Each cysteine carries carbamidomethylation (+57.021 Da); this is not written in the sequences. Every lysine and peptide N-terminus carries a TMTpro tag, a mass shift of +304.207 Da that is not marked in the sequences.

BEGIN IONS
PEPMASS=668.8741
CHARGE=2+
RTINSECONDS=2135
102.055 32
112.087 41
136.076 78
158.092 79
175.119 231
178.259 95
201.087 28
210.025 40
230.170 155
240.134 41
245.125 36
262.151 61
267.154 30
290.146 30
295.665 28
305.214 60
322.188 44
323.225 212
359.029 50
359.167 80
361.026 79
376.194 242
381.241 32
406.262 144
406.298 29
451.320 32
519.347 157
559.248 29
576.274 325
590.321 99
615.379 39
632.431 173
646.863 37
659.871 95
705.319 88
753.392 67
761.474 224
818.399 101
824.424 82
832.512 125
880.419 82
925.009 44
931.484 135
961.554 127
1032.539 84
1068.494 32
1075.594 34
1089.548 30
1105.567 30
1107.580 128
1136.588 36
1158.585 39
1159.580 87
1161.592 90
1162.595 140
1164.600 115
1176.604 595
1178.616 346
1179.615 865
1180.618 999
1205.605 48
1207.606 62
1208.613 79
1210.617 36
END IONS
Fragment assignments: y1 at 175.119 | y2 at 262.151 | y3 at 376.194 | y5 at 576.274 | y6 at 705.319 | y7 at 818.399 | y8 at 931.484 | b1 at 406.262 | b2 at 519.347 | b3 at 632.431 | b4 at 761.474 | b5 at 832.512 | b6 at 961.554 | b7 at 1075.594 | y1-NH3 at 158.092 | y2-NH3 at 245.125 | y3-NH3 at 359.167 | y5-NH3 at 559.248 | precursor-H2O^2+ at 659.871 | E immonium at 102.055 | R-NH3 immonium at 112.087 | whole tag at 305.214
Peptide candidates:
#1 TLLEAENSR [99%]
Modifications: only the fixed ones
Calculated monoisotopic mass: 1335.7319 Da
Bond coverage: 8 of 8
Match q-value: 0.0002
Organism: Mus musculus
Order not shown by the fragments: none

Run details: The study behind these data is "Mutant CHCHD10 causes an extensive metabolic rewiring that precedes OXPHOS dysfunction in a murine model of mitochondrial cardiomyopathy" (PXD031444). The specimen is from Mus musculus. Experimental condition: material: heart. Proteolytic enzyme: trypsin. Acquisition: HCD on Orbitrap Fusion Lumos.